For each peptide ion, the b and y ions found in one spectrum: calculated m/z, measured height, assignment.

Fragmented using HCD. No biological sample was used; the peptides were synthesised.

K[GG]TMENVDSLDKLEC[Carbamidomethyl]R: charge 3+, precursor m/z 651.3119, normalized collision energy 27
175.119|20 = y(1)
335.150|140 = y(2)
344.193|110 = b(2)
353.189|110 = y(5)^2
410.703|50 = y(6)^2
464.192|120 = y(3)
466.711|20 = b(7)^2
467.245|40 = y(7)^2
475.233|50 = b(3)
510.227|20 = b(8)^2
510.761|280 = y(8)^2
568.274|90 = y(9)^2
577.276|200 = y(4)
604.276|30 = b(4)
617.808|60 = y(10)^2
674.830|180 = y(11)^2
705.371|120 = y(5)
718.319|80 = b(5)
739.351|270 = y(12)^2
744.872|20 = b(12)^2
804.871|1000 = y(13)^2
809.393|30 = b(13)^2
817.387|50 = b(6)
820.398|210 = y(6)
855.395|590 = y(14)^2
932.414|70 = b(7)
933.482|50 = y(7)
1019.446|40 = b(8)
1020.514|90 = y(8)
1132.530|20 = b(9)
1135.541|110 = y(9)
1234.610|20 = y(10)
1247.557|50 = b(10)

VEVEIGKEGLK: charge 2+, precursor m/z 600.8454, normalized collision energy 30
147.113|310 = y(1)
229.118|1000 = b(2)
260.197|150 = y(2)
328.187|170 = b(3)
457.229|130 = b(4)
486.790|410 = y(9)^2
551.311|130 = y(10)^2
574.356|60 = y(5)
631.377|440 = y(6)
744.461|440 = y(7)
873.504|550 = y(8)
972.572|780 = y(9)
1101.615|150 = y(10)

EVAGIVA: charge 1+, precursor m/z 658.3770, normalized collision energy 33
189.123|370 = y(2)
229.118|250 = b(2)
300.155|170 = b(3)
357.177|1000 = b(4)
470.261|610 = b(5)
569.329|80 = b(6)

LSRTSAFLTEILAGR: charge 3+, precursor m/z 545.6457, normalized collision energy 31
175.119|70 = y(1)
208.634|40 = y(4)^2
232.140|190 = y(2)
265.176|30 = y(5)^2
303.178|560 = y(3)
308.674|10 = b(6)^2
357.224|20 = b(3)
380.222|40 = y(7)^2
382.208|70 = b(7)^2
416.262|1000 = y(4)
438.751|60 = b(8)^2
458.272|20 = b(4)
489.274|130 = b(9)^2
529.346|900 = y(5)
545.304|160 = b(5)
553.796|70 = b(10)^2
610.338|20 = b(11)^2
616.341|230 = b(6)
658.388|570 = y(6)
759.436|710 = y(7)
761.423|40 = y(14)^2
763.410|860 = b(7)
872.520|80 = y(8)
876.494|390 = b(8)
977.541|80 = b(9)
1106.584|280 = b(10)
1219.668|40 = b(11)

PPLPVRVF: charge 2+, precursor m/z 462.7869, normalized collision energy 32
166.086|10 = y(1)
195.113|50 = b(2)
308.197|50 = b(3)
309.192|150 = y(5)^2
330.713|20 = b(6)^2
365.734|10 = y(6)^2
380.247|10 = b(7)^2
414.261|70 = y(7)^2
421.256|10 = y(3)
520.324|30 = y(4)
617.377|1000 = y(5)
730.461|210 = y(6)
827.514|700 = y(7)

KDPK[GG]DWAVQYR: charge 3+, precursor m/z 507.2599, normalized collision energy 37
175.119|290 = y(1)
244.129|210 = b(2)
338.182|190 = y(2)
341.182|50 = b(3)
466.241|620 = y(3)
565.309|1000 = y(4)
636.346|730 = y(5)
698.347|70 = b(5)
822.426|180 = y(6)
884.426|30 = b(6)
937.453|130 = y(7)
955.463|50 = b(7)

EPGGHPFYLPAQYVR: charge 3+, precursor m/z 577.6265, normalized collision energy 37
175.119|140 = y(1)
274.187|40 = y(2)
367.203|190 = y(6)^2
437.251|110 = y(3)
478.204|20 = b(5)
565.309|270 = y(4)
636.346|380 = y(5)
733.399|1000 = y(6)
846.483|40 = y(7)
885.389|20 = b(8)
1009.547|30 = y(8)
1253.668|20 = y(10)

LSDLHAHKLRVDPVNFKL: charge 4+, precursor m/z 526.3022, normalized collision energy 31
132.102|200 = y(1)
201.123|130 = b(2)
260.197|100 = y(2)
316.150|10 = b(3)
407.265|20 = y(3)
462.593|140 = b(12)^3
489.293|20 = y(12)^3
494.944|20 = b(13)^3
521.308|60 = y(4)
558.658|90 = y(14)^3
565.981|40 = b(15)^3
586.338|40 = b(10)^2
596.353|140 = y(15)^3
600.859|10 = y(10)^2
615.004|30 = b(16)^3
634.695|320 = y(16)^3
657.702|60 = b(17)^3
663.706|1000 = y(17)^3
664.906|30 = y(11)^2
693.386|40 = b(12)^2
717.429|160 = y(6)
733.436|60 = y(12)^2
741.912|20 = b(13)^2
768.954|50 = y(13)^2
774.389|10 = b(7)
791.447|40 = b(14)^2
837.484|20 = y(14)^2
848.468|90 = b(15)^2
922.002|20 = b(16)^2